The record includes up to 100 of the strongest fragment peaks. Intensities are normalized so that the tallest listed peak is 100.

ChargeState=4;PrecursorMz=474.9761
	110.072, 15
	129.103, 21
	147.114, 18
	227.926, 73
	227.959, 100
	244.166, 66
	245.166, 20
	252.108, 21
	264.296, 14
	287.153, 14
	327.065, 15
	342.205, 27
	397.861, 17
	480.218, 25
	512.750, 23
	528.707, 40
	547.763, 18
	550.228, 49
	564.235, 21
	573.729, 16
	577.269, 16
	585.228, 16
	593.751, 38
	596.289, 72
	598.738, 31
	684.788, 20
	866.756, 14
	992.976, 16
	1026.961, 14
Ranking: none found
Precursor neutral mass: 1895.875 Da

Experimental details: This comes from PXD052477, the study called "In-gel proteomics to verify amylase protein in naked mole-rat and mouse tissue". The study covers Mus musculus and Heterocephalus glaber. The study asks how naked mole-rat hearts handle glycogen under anoxia and whether amylase protein is present in naked mole-rat and mouse organs. Heart, liver and brain homogenates from both species were separated by SDS-PAGE, and bands in the expected amylase size ranges were excised and analysed by proteomics to verify amylase. The digestion used trypsin. The peptide ions were fragmented by HCD; the mass spectrometer was Orbitrap Exploris 480.